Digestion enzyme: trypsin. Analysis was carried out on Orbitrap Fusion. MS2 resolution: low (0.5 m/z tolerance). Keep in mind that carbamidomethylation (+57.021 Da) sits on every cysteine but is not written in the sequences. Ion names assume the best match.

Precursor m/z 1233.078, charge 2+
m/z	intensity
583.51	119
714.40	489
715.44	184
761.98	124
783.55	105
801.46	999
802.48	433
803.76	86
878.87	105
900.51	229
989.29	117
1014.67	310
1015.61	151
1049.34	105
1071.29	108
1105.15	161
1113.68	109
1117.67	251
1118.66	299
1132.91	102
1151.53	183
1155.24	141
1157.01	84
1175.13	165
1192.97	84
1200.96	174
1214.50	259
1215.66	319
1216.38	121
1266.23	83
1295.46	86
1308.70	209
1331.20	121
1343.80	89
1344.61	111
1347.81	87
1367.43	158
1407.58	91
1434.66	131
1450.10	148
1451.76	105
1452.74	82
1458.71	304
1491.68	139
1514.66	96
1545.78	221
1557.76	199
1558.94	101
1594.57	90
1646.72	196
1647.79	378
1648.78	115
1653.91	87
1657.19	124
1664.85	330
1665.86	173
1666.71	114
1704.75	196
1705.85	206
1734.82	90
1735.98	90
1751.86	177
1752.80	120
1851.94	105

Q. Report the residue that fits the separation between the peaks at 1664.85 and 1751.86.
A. The step is 87.01; serine (S) has residue mass 87.03 and matches it.

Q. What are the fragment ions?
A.
| m/z | ion |
|---|---|
| 714.40 | y6 |
| 801.46 | y7 +S |
| 900.51 | y8 +V |
| 1014.67 | y9 +N |
| 1113.68 | y10 +V |
| 1343.80 | y12 +DD |
| 1458.71 | y13 +D |
| 1557.76 | y14 +V |
| 1704.75 | y15 +M[Oxidation] |
| 1851.94 | y16 +F |
| 1664.85 | b14 |
| 1751.86 | b15 +S |
| 1434.66 | b12-NH3 |
| 1646.72 | b14-H2O |
| 715.44 | y6+i |
| 802.48 | y7+i |
| 1015.61 | y9+i |
| 1558.94 | y14+i |
| 1665.86 | b14+i |
| 1705.85 | y15+i |
| 1752.80 | b15+i |

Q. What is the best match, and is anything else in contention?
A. EQINEFM[Oxidation]VDDDVNVSPQTLQK
Confidence: 0.99
Also possible: n/a

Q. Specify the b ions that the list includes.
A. b14 and b15.

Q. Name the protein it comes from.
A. Tyrosinase copper-binding domain-containing protein (KP509_03G064800, A0A8T2V7L2), residues 627 to 647.

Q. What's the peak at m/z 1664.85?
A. The peak at m/z 1664.85 comes from b14, that is, the first 14 residues (EQINEFMVDDDVNV), charge 1+.

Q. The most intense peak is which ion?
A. Peak at m/z 801.46, assigned y7: the last 7 residues (SPQTLQK), charge 1+.